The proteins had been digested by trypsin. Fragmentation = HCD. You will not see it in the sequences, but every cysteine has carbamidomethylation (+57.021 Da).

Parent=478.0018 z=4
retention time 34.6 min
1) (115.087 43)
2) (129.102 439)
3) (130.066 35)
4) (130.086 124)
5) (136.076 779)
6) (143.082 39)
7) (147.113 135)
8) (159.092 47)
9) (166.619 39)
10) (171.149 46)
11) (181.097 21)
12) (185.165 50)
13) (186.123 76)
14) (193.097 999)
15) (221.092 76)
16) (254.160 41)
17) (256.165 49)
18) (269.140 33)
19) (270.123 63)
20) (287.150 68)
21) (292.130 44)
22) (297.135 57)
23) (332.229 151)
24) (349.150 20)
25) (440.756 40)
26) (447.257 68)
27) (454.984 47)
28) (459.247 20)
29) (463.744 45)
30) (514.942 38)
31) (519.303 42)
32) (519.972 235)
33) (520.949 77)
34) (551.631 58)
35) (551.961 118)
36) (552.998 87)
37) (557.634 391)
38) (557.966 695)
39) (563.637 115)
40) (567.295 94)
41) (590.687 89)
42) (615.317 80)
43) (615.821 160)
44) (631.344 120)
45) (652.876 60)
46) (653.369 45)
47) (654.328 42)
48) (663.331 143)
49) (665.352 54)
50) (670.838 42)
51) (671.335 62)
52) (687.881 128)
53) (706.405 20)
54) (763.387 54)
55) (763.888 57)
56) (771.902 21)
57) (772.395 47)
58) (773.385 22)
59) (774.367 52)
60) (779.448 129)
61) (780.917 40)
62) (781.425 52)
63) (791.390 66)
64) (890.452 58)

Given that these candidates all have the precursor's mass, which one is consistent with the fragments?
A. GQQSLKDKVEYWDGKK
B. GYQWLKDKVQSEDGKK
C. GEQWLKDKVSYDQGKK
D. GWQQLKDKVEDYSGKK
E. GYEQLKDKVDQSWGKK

Pick B, GYQWLKDKVQSEDGKK. The matched b and y ions number 4 for A, 15 for B, 3 for C, 3 for D and 5 for E.

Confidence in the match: confident
Labelled peaks:
129.102	y1-H2O
130.086	y1-NH3
136.076	imm Y
147.113	y1
159.092	imm W
166.619	y3++
186.123	internal GK
193.097	a2
221.092	b2
292.130	internal YQ
332.229	y3
349.150	b3
447.257	y4
463.744	y15++++
520.949	y13+++
563.637	y14+++
567.295	y10++
615.317	b10-NH3++
631.344	y11++
663.331	y6
687.881	y12++
773.385	y7-H2O
774.367	y7-NH3
780.917	y13++
781.425	y13++ iso1
791.390	y7
890.452	y8